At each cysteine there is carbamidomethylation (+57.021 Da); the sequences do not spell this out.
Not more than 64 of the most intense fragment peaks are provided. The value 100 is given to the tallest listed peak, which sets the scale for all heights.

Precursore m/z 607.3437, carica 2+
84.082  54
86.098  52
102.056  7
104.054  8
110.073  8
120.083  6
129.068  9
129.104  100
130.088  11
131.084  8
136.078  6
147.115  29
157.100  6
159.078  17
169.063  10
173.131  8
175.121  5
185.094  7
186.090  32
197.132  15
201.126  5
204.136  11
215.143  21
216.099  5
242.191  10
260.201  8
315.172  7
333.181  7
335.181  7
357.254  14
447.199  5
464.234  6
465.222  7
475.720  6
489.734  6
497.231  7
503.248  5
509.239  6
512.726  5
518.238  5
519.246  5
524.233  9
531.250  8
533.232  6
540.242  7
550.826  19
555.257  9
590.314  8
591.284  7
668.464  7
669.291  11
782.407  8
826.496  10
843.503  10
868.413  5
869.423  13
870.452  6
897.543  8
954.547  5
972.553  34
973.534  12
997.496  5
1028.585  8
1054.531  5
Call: GQMAGTPITPLK
Estimated probability: 0.99
PTMs: none | Molecular formula: C53H92N14O16S | Calculated monoisotopic mass: 1212.6536 Da | Explained intensity: 44% | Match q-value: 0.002 | From protein: Golgi reassembly-stacking protein 2 (GORASP2, Q9H8Y8) | Residues: 217-228 | Order not fixed by the main ion series: G1-Q2, A4-T9
Fragment ions: 147.12: y(1), 260.20: y(2), 357.25: y(3), 897.54: y(9), 1028.59: y(10), 186.09: b(2), 129.10: y(1)-H2O, 130.09: y(1)-NH3, 242.19: y(2)-H2O, 169.06: b(2)-NH3, 84.08: immonium K-NH3, 86.10: immonium L/I, 104.05: immonium M

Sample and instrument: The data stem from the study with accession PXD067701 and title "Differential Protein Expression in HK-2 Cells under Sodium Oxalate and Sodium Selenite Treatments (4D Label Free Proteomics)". Source species: Homo sapiens. The sample: strain: HK-2; material: cells; treatment: sodium oxalate. Proteolytic enzyme: trypsin. The instrument in this experiment was Q Exactive; ions were fragmented by HCD.